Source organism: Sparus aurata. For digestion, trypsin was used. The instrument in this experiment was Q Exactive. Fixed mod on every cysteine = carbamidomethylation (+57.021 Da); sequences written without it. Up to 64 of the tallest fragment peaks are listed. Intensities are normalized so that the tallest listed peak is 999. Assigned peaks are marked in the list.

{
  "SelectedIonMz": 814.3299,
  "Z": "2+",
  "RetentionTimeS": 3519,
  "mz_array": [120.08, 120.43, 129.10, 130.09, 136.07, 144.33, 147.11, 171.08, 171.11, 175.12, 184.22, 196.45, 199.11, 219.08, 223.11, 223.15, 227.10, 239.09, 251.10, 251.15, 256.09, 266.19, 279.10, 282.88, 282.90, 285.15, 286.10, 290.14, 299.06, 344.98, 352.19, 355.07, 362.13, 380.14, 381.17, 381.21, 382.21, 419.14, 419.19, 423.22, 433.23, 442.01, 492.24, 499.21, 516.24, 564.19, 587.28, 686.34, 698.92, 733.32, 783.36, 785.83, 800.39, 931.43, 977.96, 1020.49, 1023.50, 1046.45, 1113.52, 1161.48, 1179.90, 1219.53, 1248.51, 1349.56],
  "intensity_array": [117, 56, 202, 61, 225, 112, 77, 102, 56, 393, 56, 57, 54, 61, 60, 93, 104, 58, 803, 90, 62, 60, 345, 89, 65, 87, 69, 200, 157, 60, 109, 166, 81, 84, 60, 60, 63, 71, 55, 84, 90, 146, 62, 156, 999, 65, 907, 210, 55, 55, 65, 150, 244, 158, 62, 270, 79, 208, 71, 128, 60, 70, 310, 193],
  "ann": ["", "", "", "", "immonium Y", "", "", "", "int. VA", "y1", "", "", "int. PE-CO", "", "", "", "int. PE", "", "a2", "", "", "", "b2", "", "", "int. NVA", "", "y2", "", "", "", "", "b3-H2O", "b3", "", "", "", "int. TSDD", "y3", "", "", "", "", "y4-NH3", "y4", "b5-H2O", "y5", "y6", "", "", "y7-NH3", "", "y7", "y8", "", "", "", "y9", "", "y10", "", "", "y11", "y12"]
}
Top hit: DYTSDDMNVAPEDR (confidence 0.99)
Elemental formula: C65H98N18O29S
Precursor error: -0.9 ppm
Backbone bonds with an ion: 12 of 13
Residues the ladder does not order: D1-Y2